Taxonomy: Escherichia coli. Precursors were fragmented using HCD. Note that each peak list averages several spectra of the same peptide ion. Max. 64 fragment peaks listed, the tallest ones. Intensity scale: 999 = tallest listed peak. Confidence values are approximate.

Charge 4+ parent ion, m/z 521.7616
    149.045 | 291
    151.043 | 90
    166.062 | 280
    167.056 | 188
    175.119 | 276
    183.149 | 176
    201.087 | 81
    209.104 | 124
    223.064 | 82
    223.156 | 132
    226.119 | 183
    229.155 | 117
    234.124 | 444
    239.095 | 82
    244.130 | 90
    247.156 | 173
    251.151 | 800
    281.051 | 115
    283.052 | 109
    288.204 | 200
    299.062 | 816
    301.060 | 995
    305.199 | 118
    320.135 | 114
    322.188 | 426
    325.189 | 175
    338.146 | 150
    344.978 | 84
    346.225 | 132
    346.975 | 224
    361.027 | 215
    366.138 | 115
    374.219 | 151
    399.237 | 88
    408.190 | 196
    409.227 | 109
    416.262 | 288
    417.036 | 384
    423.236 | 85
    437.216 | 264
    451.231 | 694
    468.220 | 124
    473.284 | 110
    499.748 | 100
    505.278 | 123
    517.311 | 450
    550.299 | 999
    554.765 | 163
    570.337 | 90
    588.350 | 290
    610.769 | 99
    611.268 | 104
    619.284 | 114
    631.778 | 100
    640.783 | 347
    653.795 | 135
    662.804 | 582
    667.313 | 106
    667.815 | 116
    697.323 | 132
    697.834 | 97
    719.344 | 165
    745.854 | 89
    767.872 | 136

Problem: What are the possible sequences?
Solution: IHAEVPLSEMFGYATQLR and a sodium ion in place of a proton (+21.982 Da), position not fixed by the fragments
Chance of being right: 99%

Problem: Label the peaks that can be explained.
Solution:
y1: 175.119
y2: 288.204
y3: 416.262
y4: 517.311
y5: 588.350
y10^2: 619.284
y11^2: 662.804
y12^2: 719.344
y13^2: 767.872
b2: 251.151
b3: 322.188
b4: 451.231
b4^2: 226.119
b5: 550.299
b9^2: 499.748
b12^2: 667.313
y3-NH3: 399.237
y5-H2O: 570.337
y10-NH3^2: 610.769
y11-H2O^2: 653.795
a2: 223.156
a4: 423.236
AE internal: 201.087
HA internal: 209.104
HAE-H2O internal: 320.135
HAE internal: 338.146
HAEV internal: 437.216
y10-NH3^2 M+1: 611.268
b12^2 M+1: 667.815

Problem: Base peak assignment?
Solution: m/z 550.299 is identified as b5, representing the first 5 residues (IHAEV), charge 1+.

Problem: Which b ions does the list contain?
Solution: b2, b3, b4, b5, b9 and b12.

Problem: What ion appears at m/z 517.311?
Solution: The signal at m/z 517.311 corresponds to y4, namely the last 4 residues (TQLR), charge 1+.